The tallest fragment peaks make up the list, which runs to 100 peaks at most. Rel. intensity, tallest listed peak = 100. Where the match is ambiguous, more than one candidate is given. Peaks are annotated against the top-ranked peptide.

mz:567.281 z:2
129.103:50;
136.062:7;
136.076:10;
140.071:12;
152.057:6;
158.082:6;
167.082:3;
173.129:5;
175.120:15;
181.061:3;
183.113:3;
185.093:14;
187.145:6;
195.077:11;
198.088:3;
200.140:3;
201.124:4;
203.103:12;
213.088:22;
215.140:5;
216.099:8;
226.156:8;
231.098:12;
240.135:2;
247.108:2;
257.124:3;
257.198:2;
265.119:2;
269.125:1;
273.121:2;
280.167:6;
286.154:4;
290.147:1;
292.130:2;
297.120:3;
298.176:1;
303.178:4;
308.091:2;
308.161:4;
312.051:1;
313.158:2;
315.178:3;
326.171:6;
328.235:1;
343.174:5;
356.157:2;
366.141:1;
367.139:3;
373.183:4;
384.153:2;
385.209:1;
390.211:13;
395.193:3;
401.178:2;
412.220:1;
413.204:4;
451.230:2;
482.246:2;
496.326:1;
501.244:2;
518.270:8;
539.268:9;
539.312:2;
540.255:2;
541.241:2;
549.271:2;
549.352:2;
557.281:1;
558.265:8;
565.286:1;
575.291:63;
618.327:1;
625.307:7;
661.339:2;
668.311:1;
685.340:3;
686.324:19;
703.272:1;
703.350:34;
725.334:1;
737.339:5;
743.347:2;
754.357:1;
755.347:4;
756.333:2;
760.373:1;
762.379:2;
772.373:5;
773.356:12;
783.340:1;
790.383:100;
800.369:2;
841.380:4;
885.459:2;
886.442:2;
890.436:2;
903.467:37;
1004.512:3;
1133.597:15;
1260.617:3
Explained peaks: 173.129: internal-LS-CO, 175.120: y1, 183.113: internal-LS-H2O, 187.145: internal-TL-CO, 198.088: internal-SQ-H2O, 201.124: internal-LS, 203.103: a2, 213.088: b2-H2O, 215.140: internal-TL, 216.099: internal-SQ, 231.098: b2, 273.121: internal-SQG, 286.154: y2-NH3, 303.178: y2, 326.171: b3-H2O, 343.174: y6-H2O²⁺, 373.183: y3-NH3, 390.211: y3, 401.178: internal-SQGQ, 413.204: b4-H2O, 501.244: y4-NH3, 518.270: y4, 557.281: y5-H2O, 575.291: y5, 685.340: y6-H2O, 686.324: y6-NH3, 703.350: y6, 772.373: y7-H2O, 773.356: y7-NH3, 790.383: y7, 885.459: y8-H2O, 886.442: y8-NH3, 903.467: y8, 1004.512: y9
Plausible peptides:
1) ETLSQGQSQR 99%
Elemental formula: C44H76N16O19
Calculated monoisotopic mass: 1132.5473 Da
Explained intensity: 61%
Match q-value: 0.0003
Protein match: Tyrosine-protein phosphatase non-receptor type 13 (PTPN13, Q12923)
Protein's organism: Homo sapiens
Measured neutral mass: 1132.547 Da
Stretches of unproven order: none

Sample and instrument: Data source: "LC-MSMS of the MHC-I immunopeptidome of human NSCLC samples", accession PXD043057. In terms of species, the sample is from Homo sapiens. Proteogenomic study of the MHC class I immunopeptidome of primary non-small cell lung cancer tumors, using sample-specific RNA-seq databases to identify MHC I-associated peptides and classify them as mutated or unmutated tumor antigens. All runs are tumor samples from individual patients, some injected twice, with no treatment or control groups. Sample conditions: material: lung tumor tissue; clinical group: non-small cell lung carcinoma; extract: MHC class I immunoprecipitation (W6/32), eluted peptides. Protease: none. Which instrument? orbitrap.